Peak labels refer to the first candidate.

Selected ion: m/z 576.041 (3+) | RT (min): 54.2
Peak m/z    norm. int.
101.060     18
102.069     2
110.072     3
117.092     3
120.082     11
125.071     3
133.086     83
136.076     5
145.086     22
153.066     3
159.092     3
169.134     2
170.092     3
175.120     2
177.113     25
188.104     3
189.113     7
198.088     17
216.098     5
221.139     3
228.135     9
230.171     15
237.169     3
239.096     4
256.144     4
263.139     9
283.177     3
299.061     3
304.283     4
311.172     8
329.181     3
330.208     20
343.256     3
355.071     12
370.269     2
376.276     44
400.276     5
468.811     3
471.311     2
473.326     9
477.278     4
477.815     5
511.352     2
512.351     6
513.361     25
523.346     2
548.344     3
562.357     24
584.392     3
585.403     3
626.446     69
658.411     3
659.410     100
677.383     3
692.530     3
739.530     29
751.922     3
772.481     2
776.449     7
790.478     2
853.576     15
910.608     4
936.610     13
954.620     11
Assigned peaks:
376.276	y1 +K[TMT6plex]
562.357	y2 +W
659.410	y3 +P
330.208	y3(2+)
400.276	b2 +[TMT6plex]-GL
513.361	b3 +L
626.446	b4 +I
739.530	b5 +I
853.576	b6 +N
954.620	b7 +T
936.610	b7-H2O
188.104	NT-CO internal
198.088	NT-H2O internal
216.098	NT internal
228.135	IN internal
311.172	INT-H2O internal
329.181	INT internal
159.092	immonium W
230.171	whole tag
Peptide: [TMT6plex]-GLLIINTLPWK[TMT6plex]
Estimated probability: 99%
Elemental formula: C78[13C]8H142N16[15N]2O18
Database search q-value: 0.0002
Organism: Rattus norvegicus
Order not fixed by the main ion series: G1-L2

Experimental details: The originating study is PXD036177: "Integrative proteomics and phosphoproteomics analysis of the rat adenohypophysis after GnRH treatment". The specimen is from Rattus norvegicus. Conditions of this sample: material: adenohypophysis; multiplexed conditions: negative control and GnRH (gonadorelin) treated. Peptides were produced with trypsin as the protease. MS2 spectra: HCD, acquired on Q Exactive HF.